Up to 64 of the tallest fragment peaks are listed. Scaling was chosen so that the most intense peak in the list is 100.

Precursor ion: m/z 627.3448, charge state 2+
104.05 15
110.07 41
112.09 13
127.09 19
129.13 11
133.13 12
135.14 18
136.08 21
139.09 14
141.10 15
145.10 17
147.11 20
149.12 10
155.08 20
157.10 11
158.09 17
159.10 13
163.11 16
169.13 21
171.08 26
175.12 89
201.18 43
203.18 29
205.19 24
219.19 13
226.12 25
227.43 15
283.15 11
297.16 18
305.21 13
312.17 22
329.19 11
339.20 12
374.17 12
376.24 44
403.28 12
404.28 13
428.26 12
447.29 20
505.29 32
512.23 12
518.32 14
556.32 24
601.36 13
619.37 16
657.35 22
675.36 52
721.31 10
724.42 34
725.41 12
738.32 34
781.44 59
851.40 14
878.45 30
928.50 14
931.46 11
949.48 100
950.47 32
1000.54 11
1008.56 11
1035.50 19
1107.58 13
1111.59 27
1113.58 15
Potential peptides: {"(+304.21)-AAATLMSER": "almost certain"}
Share of listed intensity explained: 20%
Stretches of unproven order: L5-E8
Peaks accounted for: [(104.05, "Imm-M"), (112.09, "Imm-R-17"), (158.09, "y_1-17"), (175.12, "y_1"), (374.17, "y_3-17"), (376.24, "b_1"), (447.29, "b_2"), (518.32, "b_3"), (601.36, "b_4-18"), (619.37, "b_4"), (878.45, "y_8")]

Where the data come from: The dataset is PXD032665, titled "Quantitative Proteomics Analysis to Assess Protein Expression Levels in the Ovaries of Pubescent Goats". The sample comes from Capra hircus. Experimental condition: strain: Anhui white goat; material: ovary; itraq mix: prepubertal and pubertal ovaries. Proteins were subjected to digestion with trypsin. These spectra were measured on Q Exactive HF.